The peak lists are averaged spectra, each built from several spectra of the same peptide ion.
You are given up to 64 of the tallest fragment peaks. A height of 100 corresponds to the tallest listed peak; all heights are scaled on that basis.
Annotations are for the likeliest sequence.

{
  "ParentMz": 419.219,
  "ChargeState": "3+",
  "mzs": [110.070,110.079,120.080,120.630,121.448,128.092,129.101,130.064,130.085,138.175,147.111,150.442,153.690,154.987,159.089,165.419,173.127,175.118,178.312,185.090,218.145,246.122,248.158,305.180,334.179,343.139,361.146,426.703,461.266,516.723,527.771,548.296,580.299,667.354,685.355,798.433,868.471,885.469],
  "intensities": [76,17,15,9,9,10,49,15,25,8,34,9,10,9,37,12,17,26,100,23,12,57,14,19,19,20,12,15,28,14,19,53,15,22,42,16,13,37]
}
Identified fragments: Imm-H = 110.070; y1-H2O = 129.101; y1-NH3 = 130.085; y1 = 147.111; Imm-W = 159.089; b2 = 185.090; y2 = 248.158; y3 = 305.180; y7-H2O^2 = 334.179; internal SWS-H2O = 343.139; internal SWS = 361.146; b8^2 = 426.703; y5 = 461.266; y10-NH3^2 = 527.771; y6 = 548.296; y7-H2O = 667.354; y7 = 685.355; y8 = 798.433; y9 = 885.469
Ranking:
  PSWSIHSGVGTK - 0.99
PTMs: none
Chemical formula: C56H86N16O17
Theoretical neutral mass: 1254.6357 Da
Intensity explained: 60%
Source protein: 4-deoxy-L-threo-5-hexosulose-uronate ketol-isomerase (kduI, Q46938)
Species: Escherichia coli

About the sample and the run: Derived from Escherichia coli. Precursors were fragmented using HCD.